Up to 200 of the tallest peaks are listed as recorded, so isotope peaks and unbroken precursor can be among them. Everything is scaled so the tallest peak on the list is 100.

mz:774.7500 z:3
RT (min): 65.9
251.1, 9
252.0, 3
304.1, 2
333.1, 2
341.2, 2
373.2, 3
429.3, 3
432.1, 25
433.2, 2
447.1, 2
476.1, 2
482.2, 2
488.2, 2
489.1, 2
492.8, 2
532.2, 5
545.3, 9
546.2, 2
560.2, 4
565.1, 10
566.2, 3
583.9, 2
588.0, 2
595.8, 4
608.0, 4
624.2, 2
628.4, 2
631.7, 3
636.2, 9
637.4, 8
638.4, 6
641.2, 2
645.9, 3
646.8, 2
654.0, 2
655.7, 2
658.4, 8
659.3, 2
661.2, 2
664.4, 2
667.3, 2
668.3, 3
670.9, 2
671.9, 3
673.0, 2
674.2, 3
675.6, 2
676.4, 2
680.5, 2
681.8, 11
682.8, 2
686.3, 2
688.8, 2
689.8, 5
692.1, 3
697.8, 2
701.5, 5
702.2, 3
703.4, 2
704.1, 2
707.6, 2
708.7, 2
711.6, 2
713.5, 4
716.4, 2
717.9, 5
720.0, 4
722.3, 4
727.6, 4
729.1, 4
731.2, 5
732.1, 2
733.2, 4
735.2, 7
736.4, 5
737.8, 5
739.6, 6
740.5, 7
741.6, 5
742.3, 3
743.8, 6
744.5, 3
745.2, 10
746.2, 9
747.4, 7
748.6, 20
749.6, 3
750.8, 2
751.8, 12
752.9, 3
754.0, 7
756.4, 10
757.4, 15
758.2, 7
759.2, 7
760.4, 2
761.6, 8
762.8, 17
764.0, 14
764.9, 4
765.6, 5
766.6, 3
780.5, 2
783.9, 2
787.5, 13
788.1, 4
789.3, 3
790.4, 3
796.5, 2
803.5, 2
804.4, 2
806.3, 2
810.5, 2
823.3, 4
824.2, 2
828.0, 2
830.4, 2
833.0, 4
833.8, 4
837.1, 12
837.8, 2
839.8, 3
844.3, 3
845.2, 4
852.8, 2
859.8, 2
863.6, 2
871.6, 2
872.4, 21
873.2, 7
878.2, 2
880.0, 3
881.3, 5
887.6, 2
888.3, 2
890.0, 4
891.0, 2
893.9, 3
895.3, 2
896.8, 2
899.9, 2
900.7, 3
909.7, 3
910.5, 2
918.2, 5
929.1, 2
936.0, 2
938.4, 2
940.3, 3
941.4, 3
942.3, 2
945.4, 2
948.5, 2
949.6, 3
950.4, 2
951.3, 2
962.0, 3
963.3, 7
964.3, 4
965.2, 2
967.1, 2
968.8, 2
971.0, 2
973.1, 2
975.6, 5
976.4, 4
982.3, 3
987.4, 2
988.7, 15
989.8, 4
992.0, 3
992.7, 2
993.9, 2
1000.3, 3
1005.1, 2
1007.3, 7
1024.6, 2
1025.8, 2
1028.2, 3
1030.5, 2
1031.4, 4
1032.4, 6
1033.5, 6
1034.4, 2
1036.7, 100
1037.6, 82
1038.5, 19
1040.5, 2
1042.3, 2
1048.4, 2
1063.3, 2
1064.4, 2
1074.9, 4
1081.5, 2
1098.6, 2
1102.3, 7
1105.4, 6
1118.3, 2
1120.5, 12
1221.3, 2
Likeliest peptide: HIPVINDKEMIGMVSIGDVVR - 99%
Modified residues: none
Chemical formula: C101H172N28O30S2
Mass error: +2.0 ppm
Backbone bonds with an ion: 5 of 20
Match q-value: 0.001
Observed mass: 2321.228 Da
Order taken from the database: H1-I2, P3-I5, N6-V14, G17-R21
Assigned peaks:
251.1,b2
545.3,y5
546.2,y5+i
560.2,b5
658.4,y6
659.3,y6+i
745.2,y7
1036.7,y19(2+)

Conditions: Digestion enzyme: trypsin. These are CID spectra. Expect fragment mass errors of up to 0.5 m/z.